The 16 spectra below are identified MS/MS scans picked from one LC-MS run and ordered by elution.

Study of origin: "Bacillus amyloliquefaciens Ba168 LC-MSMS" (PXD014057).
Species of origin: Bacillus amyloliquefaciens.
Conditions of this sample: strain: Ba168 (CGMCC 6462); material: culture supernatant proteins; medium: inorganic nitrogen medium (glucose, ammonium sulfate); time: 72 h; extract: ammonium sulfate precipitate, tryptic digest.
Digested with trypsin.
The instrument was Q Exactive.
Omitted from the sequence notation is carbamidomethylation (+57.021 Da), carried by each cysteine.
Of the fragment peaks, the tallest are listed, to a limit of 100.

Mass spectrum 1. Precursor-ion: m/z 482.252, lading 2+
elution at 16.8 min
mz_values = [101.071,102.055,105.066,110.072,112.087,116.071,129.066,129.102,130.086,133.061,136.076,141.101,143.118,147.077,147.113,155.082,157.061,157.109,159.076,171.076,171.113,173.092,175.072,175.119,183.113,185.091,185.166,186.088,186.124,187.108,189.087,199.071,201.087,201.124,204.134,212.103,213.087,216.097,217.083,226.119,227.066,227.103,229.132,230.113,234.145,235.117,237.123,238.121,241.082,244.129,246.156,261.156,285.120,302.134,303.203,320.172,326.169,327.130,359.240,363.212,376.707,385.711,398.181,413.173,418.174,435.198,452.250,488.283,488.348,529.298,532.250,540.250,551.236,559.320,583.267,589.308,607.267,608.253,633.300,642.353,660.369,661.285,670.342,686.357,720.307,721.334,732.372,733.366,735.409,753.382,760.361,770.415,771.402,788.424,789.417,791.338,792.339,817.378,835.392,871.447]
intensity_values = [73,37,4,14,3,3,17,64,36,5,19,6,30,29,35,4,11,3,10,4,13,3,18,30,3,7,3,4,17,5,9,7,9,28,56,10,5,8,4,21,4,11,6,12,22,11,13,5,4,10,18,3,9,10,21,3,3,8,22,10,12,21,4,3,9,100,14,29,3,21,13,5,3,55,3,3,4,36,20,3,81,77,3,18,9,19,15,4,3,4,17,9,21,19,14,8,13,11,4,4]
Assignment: RYDPEVGK
Chance of being right: 90%
Formula: C42H66N12O14 | Precursor neutral mass: 962.489 Da
Interpreted peaks: 102.06 imm. E, 112.09 imm. R-NH3, 129.10 y1-H2O+, 130.09 y1-NH3+, 136.08 imm. Y, 147.11 y1+, 186.12 y2-H2O+, 187.11 y2-NH3+, 204.13 y2+, 303.20 y3+, 320.17 b2+, 326.17 int(PEV), 418.17 b3-NH3+, 435.20 b3+, 529.30 y5+, 532.25 b4+, 732.37 a6+, 760.36 b6+, 817.38 b7+

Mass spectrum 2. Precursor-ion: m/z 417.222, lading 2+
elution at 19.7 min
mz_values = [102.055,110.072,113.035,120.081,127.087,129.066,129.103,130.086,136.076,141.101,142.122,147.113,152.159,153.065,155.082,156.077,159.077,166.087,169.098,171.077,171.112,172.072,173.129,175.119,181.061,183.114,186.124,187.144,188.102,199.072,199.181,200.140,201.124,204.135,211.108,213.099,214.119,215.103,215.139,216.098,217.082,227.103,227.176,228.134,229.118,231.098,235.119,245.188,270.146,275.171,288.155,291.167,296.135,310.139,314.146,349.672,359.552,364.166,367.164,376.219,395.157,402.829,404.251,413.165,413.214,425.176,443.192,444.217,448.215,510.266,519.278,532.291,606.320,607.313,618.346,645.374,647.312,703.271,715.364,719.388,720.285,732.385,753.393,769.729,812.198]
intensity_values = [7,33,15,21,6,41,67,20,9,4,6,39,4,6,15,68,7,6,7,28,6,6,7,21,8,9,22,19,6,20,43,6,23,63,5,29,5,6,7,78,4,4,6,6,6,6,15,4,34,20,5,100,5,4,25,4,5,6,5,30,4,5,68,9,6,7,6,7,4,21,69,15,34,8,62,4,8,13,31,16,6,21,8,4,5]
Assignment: TNVDLSGK
Chance of being right: 99%
Formula: C34H60N10O14 | Source protein: Bifunctional protein FolD (folD, A0A9Q3QFP8) | Protein positions: 152-159 | Precursor neutral mass: 832.429 Da
Interpreted peaks: 129.10 y1-H2O+, 130.09 y1-NH3+, 147.11 y1+, 186.12 y2-H2O+, 188.10 a2+, 199.07 b2-NH3+, 204.14 y2+, 216.10 b2+, 291.17 y3+, 404.25 y4+, 413.17 b4-NH3+, 519.28 y5+, 618.35 y6+, 715.36 y7-NH3+, 732.39 y7+

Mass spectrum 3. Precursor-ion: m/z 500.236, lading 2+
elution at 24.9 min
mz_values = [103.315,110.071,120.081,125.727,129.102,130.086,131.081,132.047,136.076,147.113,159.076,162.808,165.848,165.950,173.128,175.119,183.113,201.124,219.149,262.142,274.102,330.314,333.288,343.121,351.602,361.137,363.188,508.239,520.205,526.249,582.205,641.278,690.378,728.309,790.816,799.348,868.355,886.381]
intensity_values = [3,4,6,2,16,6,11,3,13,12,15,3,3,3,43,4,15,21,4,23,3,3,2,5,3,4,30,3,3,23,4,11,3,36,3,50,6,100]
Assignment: ISASDYTDK
Chance of being right: 99%
Formula: C42H66N10O18 | Source protein: NADPH dehydrogenase (namA, A0AAP3YCL0) | Protein positions: 216-224 | Precursor neutral mass: 998.457 Da
Interpreted peaks: 129.10 y1-H2O+, 130.09 y1-NH3+, 131.08 int(SA-CO), 136.08 imm. Y, 147.11 y1+, 159.08 int(SA), 173.13 a2+, 183.11 b2-H2O+, 201.12 b2+, 262.14 y2+, 274.10 int(ASD), 361.14 int(SASD), 363.19 y3+, 508.24 y4-H2O+, 526.25 y4+, 641.28 y5+, 728.31 y6+, 799.35 y7+, 886.38 y8+

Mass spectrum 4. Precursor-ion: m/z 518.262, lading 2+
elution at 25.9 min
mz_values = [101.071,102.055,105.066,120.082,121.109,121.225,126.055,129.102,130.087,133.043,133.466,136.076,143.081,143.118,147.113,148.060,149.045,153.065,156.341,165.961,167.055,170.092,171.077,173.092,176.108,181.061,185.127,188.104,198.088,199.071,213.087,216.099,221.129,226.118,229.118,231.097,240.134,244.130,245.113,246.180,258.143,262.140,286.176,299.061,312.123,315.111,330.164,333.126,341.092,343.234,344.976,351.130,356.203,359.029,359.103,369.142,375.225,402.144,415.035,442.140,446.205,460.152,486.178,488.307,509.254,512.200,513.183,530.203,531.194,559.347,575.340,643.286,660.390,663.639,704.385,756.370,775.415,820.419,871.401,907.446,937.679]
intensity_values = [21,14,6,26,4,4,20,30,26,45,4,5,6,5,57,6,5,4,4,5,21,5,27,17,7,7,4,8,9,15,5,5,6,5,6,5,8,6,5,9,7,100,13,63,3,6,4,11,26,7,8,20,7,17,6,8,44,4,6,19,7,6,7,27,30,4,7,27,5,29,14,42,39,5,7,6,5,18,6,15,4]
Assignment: QSCTALIDK
Chance of being right: 99%
Formula: C42H74N12O16S | Source protein: succinate dehydrogenase (sdhB, A0A9Q3QIZ4) | Protein positions: 81-89 | Precursor neutral mass: 1034.509 Da
Interpreted peaks: 101.07 a1+, 129.10 y1-H2O+, 130.09 y1-NH3+, 133.04 imm. C(cam), 147.11 y1+, 173.09 int(TA), 185.13 int(AL), 188.10 a2+, 198.09 b2-H2O+, 199.07 b2-NH3+, 216.10 b2+, 229.12 int(ID), 244.13 y2-H2O+, 245.11 y2-NH3+, 262.14 y2+, 286.18 int(TAL), 359.10 b3-NH3+, 375.23 y3+, 446.21 int(CTAL), 460.15 b4-NH3+, 488.31 y4+, 509.25 p-H2O++, 530.20 b5-H2O+, 531.19 b5-NH3+, 559.35 y5+, 643.29 b6-H2O+, 660.39 y6+, 756.37 b7-H2O+, 820.42 y7+, 871.40 b8-H2O+, 907.45 y8+

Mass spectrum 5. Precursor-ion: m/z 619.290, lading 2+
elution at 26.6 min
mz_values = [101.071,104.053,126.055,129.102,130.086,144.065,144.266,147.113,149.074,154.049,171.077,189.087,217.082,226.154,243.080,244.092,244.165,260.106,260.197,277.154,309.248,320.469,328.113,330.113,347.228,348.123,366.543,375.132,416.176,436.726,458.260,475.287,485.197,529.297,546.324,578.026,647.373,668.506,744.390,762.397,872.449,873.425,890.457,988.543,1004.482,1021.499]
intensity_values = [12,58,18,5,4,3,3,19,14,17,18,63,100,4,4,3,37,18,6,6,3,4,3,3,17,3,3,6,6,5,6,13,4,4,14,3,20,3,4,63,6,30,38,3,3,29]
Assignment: SEMQDTAQSIK
Chance of being right: 99%
Formula: C49H84N14O21S | Precursor neutral mass: 1236.565 Da
Interpreted peaks: 101.07 imm. Q, 104.05 imm. M, 129.10 y1-H2O+, 130.09 y1-NH3+, 147.11 y1+, 189.09 a2+, 217.08 b2+, 244.09 int(QD), 260.11 int(MQ), 260.20 y2+, 330.11 b3-H2O+, 347.23 y3+, 348.12 b3+, 375.13 int(MQD), 416.18 int(QDTA), 436.73 y8-H2O++, 458.26 y4-NH3+, 475.29 y4+, 529.30 y5-NH3+, 546.32 y5+, 647.37 y6+, 744.39 y7-H2O+, 762.40 y7+, 872.45 y8-H2O+, 873.43 y8-NH3+, 890.46 y8+, 1021.50 y9+

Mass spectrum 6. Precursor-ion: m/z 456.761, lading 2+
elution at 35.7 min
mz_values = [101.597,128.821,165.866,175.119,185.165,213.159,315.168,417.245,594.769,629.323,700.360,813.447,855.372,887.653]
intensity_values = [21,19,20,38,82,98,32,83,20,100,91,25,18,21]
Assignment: VLAPDIER
Chance of being right: 99%
Formula: C40H69N11O13 | Precursor neutral mass: 911.507 Da
Interpreted peaks: 175.12 y1+, 185.17 a2+, 213.16 b2+, 315.17 y5++, 417.25 y3+, 629.32 y5+, 700.36 y6+, 813.45 y7+

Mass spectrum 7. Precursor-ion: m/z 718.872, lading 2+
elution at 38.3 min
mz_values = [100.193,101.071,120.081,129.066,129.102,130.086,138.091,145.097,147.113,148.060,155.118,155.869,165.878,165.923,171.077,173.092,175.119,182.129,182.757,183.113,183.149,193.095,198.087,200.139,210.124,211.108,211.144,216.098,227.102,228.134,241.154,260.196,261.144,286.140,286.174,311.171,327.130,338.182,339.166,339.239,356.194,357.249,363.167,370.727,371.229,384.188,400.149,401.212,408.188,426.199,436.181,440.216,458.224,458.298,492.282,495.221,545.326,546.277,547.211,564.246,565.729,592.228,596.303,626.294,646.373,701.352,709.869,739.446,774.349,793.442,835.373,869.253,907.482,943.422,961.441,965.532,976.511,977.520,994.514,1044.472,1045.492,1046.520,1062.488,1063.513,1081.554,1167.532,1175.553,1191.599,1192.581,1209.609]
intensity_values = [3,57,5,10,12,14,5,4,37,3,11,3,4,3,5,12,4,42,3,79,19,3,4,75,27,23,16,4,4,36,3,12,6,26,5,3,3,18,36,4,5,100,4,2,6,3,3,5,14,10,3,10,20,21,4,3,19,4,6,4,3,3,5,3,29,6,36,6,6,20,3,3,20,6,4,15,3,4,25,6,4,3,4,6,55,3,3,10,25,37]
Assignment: QVQSSNFTSTPLK
Chance of being right: 99%
Formula: C62H101N17O22 | Precursor neutral mass: 1435.729 Da
Interpreted peaks: 101.07 a1+, 120.08 imm. F, 129.10 y1-H2O+, 130.09 y1-NH3+, 147.11 y1+, 183.15 int(PL-CO), 198.09 int(QS-H2O), 200.14 a2+, 210.12 b2-H2O+, 211.11 b2-NH3+, 211.14 int(PL), 216.10 int(QS), 228.13 b2+, 260.20 y2+, 286.14 int(STP), 338.18 b3-H2O+, 339.17 b3-NH3+, 339.24 y3-H2O+, 356.19 b3+, 357.25 y3+, 363.17 int(NFT), 426.20 b4-NH3+, 436.18 int(SSNF), 458.30 y4+, 545.33 y5+, 596.30 y11-H2O++, 626.29 b6-H2O+, 646.37 y6+, 709.87 p-H2O++, 774.35 b7-NH3+, 793.44 y7+, 907.48 y8+, 961.44 b9-H2O+, 976.51 y9-H2O+, 977.52 y9-H2O+ M+1, 994.51 y9+, 1062.49 b10-H2O+, 1081.55 y10+, 1191.60 y11-H2O+, 1192.58 y11-NH3+, 1209.61 y11+

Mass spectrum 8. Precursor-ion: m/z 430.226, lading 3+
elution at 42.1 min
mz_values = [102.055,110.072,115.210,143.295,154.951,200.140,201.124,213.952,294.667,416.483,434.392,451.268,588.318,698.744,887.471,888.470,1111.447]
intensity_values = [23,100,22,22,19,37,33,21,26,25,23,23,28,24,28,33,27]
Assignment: SSNIADIHYIR
Chance of being right: 90%
Formula: C56H89N17O18 | Source protein: UTP--glucose-1-phosphate uridylyltransferase (BKP66_08000, A0AAP7N7K4) | Protein positions: 93-103 | Precursor neutral mass: 1287.656 Da
Interpreted peaks: 110.07 imm. H, 294.67 y4++, 451.27 y3+, 588.32 y4+, 887.47 y7+

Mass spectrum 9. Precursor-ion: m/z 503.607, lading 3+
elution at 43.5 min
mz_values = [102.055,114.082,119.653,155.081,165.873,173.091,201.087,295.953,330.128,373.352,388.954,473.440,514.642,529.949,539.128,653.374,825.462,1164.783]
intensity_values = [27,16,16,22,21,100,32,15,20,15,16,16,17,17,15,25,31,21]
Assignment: AEELLQTAVHQAAK
Chance of being right: 90%
Formula: C65H109N19O22 | Precursor neutral mass: 1507.799 Da
Interpreted peaks: 102.06 imm. E, 173.09 a2+, 201.09 b2+, 330.13 b3+, 653.37 y6+, 825.46 y8+

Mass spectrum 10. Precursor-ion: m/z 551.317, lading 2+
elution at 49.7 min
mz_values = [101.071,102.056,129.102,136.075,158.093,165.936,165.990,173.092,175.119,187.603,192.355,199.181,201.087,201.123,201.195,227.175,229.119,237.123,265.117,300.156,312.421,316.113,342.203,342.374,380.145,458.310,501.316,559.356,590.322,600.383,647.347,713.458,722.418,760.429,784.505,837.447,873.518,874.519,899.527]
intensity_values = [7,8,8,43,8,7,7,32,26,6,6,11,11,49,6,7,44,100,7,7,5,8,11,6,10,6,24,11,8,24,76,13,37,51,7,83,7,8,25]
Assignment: DIIIGSVTAGR
Chance of being right: 99%
Formula: C47H84N14O16 | Precursor neutral mass: 1100.619 Da
Interpreted peaks: 158.09 y1-NH3+, 175.12 y1+, 201.12 a2+, 229.12 b2+, 342.20 b3+, 590.32 y6+, 647.35 y7+, 760.43 y8+, 873.52 y9+

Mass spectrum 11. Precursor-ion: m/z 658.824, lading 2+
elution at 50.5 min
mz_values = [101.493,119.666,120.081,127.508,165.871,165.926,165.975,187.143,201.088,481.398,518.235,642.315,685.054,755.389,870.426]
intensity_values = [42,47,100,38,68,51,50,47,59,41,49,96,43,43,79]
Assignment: EAFVDIGAMHAR
Chance of being right: 90%
Formula: C57H89N17O17S | Precursor neutral mass: 1315.633 Da
Interpreted peaks: 120.08 imm. F, 201.09 b2+, 642.32 y6+, 755.39 y7+, 870.43 y8+

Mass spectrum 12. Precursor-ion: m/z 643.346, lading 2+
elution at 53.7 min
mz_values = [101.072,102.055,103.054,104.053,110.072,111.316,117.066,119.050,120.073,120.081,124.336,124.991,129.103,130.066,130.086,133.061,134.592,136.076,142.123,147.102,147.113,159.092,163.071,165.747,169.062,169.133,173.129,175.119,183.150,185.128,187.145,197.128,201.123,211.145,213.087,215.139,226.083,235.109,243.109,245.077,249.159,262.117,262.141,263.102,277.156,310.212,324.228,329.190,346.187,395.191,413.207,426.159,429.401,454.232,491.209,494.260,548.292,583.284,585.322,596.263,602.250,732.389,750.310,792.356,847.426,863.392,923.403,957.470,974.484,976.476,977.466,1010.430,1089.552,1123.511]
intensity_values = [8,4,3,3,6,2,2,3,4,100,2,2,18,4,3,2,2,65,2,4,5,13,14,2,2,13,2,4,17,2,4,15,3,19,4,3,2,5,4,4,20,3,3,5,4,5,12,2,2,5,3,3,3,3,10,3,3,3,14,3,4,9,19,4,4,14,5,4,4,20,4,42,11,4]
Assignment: VPLLLMQGGDDK
Chance of being right: 99%
Formula: C56H96N14O18S | Precursor neutral mass: 1284.677 Da
Interpreted peaks: 101.07 imm. Q, 104.05 imm. M, 129.10 y1-H2O+, 130.09 y1-NH3+, 147.11 y1+, 169.13 a2+, 197.13 b2+, 262.14 y2+, 310.21 b3+, 491.21 y5+, 750.31 y7+, 863.39 y8+, 976.48 y9+, 1089.55 y10+

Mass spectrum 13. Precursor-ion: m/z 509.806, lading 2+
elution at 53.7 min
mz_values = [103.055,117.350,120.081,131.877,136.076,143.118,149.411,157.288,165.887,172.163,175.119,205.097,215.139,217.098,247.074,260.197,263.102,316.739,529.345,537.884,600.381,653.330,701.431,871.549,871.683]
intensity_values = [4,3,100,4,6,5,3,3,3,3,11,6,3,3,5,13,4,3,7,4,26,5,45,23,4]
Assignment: FGITAQLIR
Chance of being right: 99%
Formula: C47H79N13O12 | Precursor neutral mass: 1017.597 Da
Interpreted peaks: 120.08 imm. F, 175.12 y1+, 205.10 b2+, 215.14 int(IT), 529.35 y4+, 600.38 y5+, 701.43 y6+

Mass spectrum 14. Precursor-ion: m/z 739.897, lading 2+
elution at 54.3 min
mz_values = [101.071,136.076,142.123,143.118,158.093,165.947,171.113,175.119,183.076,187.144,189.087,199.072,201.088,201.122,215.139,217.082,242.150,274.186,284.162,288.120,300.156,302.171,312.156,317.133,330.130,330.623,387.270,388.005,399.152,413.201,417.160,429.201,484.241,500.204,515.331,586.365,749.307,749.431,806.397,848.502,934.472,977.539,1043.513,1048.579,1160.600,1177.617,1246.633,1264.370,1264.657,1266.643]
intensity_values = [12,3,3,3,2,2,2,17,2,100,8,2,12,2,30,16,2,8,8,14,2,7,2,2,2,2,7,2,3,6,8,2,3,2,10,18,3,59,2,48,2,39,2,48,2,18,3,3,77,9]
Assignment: TLSEAEVYAQLVR
Chance of being right: 99%
Formula: C65H107N17O22 | Precursor neutral mass: 1477.779 Da
Interpreted peaks: 101.07 imm. Q, 136.08 imm. Y, 158.09 y1-NH3+, 175.12 y1+, 183.08 int(EA-H2O), 187.14 a2+, 189.09 int(SE-CO), 199.07 int(SE-H2O), 201.09 int(EA), 201.12 int(LS), 215.14 b2+, 217.08 int(SE), 242.15 int(QL), 274.19 y2+, 284.16 b3-H2O+, 288.12 int(SEA), 300.16 int(AEV), 302.17 b3+, 330.13 int(EAE), 387.27 y3+, 413.20 b4-H2O+, 417.16 int(SEAE), 429.20 int(EAEV), 484.24 b5-H2O+, 515.33 y4+, 586.37 y5+, 749.43 y6+, 848.50 y7+, 977.54 y8+, 1048.58 y9+, 1160.60 y10-NH3+, 1177.62 y10+, 1246.63 y11-H2O+, 1264.66 y11+

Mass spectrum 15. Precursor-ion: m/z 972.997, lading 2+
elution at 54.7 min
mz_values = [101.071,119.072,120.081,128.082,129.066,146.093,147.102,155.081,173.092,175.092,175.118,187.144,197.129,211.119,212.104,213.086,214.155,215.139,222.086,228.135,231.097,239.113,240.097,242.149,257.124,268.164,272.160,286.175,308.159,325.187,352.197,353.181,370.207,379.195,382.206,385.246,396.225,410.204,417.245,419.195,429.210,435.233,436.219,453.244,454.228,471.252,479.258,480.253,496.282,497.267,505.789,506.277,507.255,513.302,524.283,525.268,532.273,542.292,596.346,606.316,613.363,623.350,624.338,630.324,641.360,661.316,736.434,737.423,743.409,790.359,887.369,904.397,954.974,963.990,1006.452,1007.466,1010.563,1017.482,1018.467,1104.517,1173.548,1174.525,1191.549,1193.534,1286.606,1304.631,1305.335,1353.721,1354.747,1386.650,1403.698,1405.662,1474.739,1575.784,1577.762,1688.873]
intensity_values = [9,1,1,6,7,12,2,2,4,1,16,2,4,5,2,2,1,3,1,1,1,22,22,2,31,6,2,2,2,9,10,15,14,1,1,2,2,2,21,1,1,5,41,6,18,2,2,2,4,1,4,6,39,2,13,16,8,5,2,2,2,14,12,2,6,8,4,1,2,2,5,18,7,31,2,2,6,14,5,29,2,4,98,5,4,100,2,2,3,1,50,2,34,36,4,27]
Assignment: QQLTAVISSLNEEDLER
Chance of being right: 99%
Formula: C81H137N23O32 | Source protein: DinB family protein (PV946_18650, A0AAP3YHA9) | Protein positions: 106-122 | Precursor neutral mass: 1943.979 Da
Interpreted peaks: 101.07 a1+, 155.08 int(TA-H2O), 173.09 int(TA), 175.12 y1+, 187.14 int(LT-CO), 197.13 int(LT-H2O), 214.16 int(QL-CO), 215.14 int(LT), 228.14 int(LN), 239.11 b2-H2O+, 240.10 b2-NH3+, 242.15 int(QL), 257.12 b2+, 268.16 int(LTA-H2O), 272.16 int(TAV), 286.18 int(LTA), 352.20 b3-H2O+, 353.18 b3-NH3+, 370.21 b3+, 385.25 int(LTAV), 417.25 y3+, 453.24 b4-H2O+, 454.23 b4-NH3+, 471.25 b4+, 524.28 b5-H2O+, 525.27 b5-NH3+, 532.27 y4+, 542.29 b5+, 613.36 a6+, 623.35 b6-H2O+, 624.34 b6-NH3+, 641.36 b6+, 661.32 y5+, 736.43 b7-H2O+, 737.42 b7-NH3+, 790.36 y6+, 887.37 y7-NH3+, 904.40 y7+, 963.99 p-H2O++, 1017.48 y8+, 1104.52 y9+, 1173.55 y10-H2O+, 1174.53 y10-NH3+, 1191.55 y10+, 1286.61 y11-H2O+, 1304.63 y11+, 1403.70 y12+, 1474.74 y13+, 1575.78 y14+, 1688.87 y15+

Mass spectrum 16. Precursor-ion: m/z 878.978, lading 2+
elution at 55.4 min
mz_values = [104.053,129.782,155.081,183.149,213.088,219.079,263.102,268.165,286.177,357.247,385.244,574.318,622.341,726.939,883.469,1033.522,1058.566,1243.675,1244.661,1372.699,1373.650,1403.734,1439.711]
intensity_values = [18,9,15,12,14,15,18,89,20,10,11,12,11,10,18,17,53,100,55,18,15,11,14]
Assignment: ATLVEPLSCVLNVVDK
Chance of being right: 90%
Formula: C77H133N19O25S | Precursor neutral mass: 1755.941 Da
Interpreted peaks: 155.08 b2-H2O+, 268.17 b3-H2O+, 286.18 b3+, 357.25 a4+, 385.24 b4+, 574.32 y5+, 622.34 y11++, 1033.52 y9+, 1243.68 y11+, 1372.70 y12+